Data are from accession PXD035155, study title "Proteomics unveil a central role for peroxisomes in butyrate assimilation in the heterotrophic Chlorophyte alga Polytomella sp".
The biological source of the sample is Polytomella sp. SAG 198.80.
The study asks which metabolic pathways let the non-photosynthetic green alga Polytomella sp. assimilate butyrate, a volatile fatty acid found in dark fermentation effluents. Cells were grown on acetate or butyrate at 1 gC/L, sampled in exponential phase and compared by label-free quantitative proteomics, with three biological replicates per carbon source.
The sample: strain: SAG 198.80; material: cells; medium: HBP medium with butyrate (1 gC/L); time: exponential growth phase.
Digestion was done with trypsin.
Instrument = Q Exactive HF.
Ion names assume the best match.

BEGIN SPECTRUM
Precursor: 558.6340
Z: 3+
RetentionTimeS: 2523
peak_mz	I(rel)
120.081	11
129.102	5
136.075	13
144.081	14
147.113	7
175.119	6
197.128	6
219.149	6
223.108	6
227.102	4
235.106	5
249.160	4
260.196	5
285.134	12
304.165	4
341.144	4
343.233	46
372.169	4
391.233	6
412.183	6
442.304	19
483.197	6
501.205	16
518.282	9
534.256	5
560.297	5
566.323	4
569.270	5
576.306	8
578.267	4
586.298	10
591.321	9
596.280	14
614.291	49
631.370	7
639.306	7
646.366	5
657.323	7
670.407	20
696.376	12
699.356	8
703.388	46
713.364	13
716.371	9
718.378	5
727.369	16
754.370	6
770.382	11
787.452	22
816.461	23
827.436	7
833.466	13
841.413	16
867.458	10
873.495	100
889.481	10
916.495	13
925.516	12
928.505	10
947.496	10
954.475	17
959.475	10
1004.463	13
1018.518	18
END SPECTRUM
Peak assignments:
m/z 147.113: y1
m/z 343.233: y3
m/z 442.304: y4
m/z 670.407: y6
m/z 833.466: y7
m/z 285.134: b2
m/z 372.169: b3
m/z 501.205: b4
m/z 614.291: b5
m/z 727.369: b6
m/z 841.413: b7
m/z 129.102: y1-H2O
m/z 816.461: y7-NH3
m/z 483.197: b4-H2O
m/z 596.280: b5-H2O
m/z 657.323: b11-H2O++
m/z 586.298: a5
m/z 120.081: Imm-F
m/z 136.075: Imm-Y
Peptide call: FHSELLNYIDVPVK
Confidence: near certain, 99%
Modified residues: none
Molecular formula: C79H120N18O22
Theoretical neutral mass: 1672.8825 Da
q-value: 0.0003
Stretches of unproven order: F1-H2, I9-D10, P12-V13